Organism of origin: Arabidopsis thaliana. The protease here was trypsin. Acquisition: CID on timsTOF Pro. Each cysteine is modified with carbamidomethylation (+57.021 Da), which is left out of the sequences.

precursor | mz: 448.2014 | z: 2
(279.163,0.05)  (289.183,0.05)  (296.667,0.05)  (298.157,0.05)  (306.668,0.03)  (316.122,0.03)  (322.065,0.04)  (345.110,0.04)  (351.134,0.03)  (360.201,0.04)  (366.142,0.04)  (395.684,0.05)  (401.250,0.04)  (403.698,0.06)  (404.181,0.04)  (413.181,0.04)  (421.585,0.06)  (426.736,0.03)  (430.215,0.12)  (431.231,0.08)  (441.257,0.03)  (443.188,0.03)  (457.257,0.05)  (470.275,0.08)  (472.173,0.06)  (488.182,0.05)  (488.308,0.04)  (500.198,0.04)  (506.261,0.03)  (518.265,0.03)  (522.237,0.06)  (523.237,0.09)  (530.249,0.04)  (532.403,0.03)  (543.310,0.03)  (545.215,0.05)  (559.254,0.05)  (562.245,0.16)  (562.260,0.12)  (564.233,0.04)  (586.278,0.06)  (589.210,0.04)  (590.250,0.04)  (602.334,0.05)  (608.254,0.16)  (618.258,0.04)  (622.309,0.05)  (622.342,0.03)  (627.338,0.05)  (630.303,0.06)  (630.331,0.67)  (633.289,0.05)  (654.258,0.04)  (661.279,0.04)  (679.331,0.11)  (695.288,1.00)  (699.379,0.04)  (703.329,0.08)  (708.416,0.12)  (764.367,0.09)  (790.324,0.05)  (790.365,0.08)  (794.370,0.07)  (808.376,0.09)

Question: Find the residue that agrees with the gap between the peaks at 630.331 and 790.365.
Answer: The residue matching the gap of 160.034 is cysteine (C) with carbamidomethylation, residue mass 160.031.

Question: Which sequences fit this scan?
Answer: SLSRADCS (99%)

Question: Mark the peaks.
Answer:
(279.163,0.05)[?]  (289.183,0.05)[?]  (296.667,0.05)[?]  (298.157,0.05)[?]  (306.668,0.03)[b6-H2O²⁺]  (316.122,0.03)[?]  (322.065,0.04)[?]  (345.110,0.04)[?]  (351.134,0.03)[?]  (360.201,0.04)[?]  (366.142,0.04)[?]  (395.684,0.05)[b7²⁺]  (401.250,0.04)[?]  (403.698,0.06)[?]  (404.181,0.04)[?]  (413.181,0.04)[?]  (421.585,0.06)[?]  (426.736,0.03)[?]  (430.215,0.12)[?]  (431.231,0.08)[?]  (441.257,0.03)[?]  (443.188,0.03)[?]  (457.257,0.05)[?]  (470.275,0.08)[?]  (472.173,0.06)[?]  (488.182,0.05)[?]  (488.308,0.04)[?]  (500.198,0.04)[?]  (506.261,0.03)[?]  (518.265,0.03)[?]  (522.237,0.06)[?]  (523.237,0.09)[?]  (530.249,0.04)[?]  (532.403,0.03)[?]  (543.310,0.03)[?]  (545.215,0.05)[?]  (559.254,0.05)[?]  (562.245,0.16)[?]  (562.260,0.12)[?]  (564.233,0.04)[?]  (586.278,0.06)[?]  (589.210,0.04)[?]  (590.250,0.04)[y5-H2O]  (602.334,0.05)[a6]  (608.254,0.16)[y5]  (618.258,0.04)[?]  (622.309,0.05)[?]  (622.342,0.03)[?]  (627.338,0.05)[?]  (630.303,0.06)[?]  (630.331,0.67)[b6]  (633.289,0.05)[?]  (654.258,0.04)[?]  (661.279,0.04)[?]  (679.331,0.11)[?]  (695.288,1.00)[y6]  (699.379,0.04)[?]  (703.329,0.08)[?]  (708.416,0.12)[?]  (764.367,0.09)[?]  (790.324,0.05)[?]  (790.365,0.08)[b7]  (794.370,0.07)[?]  (808.376,0.09)[y7]

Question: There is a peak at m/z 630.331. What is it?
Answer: m/z 630.331 = b6; the first 6 residues (SLSRAD), charge 1+.

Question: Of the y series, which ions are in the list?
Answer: y5, y6 and y7.